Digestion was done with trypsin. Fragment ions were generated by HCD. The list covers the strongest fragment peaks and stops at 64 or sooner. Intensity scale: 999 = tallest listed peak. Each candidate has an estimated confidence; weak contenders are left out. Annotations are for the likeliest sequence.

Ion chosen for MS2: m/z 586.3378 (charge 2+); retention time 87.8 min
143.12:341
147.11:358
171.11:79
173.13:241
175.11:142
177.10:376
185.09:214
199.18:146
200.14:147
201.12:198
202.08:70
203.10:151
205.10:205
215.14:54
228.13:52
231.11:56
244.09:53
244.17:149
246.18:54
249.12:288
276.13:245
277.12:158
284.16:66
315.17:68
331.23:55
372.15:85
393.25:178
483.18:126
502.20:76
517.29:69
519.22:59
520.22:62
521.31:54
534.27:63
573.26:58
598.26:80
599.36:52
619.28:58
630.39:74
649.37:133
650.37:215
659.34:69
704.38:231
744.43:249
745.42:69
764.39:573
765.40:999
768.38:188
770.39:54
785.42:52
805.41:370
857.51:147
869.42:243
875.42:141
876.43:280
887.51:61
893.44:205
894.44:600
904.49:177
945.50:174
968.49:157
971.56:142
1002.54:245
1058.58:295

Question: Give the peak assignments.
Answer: y1 = 147.11, y9 = 1058.58, y6 = 744.43, a2 = 173.13, b2 = 201.12, y7 = 857.51, y8 = 971.56, y5 = 630.39, y4 = 517.29, b3 = 315.17

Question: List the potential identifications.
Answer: ISNLNIEQLK - firm, 99%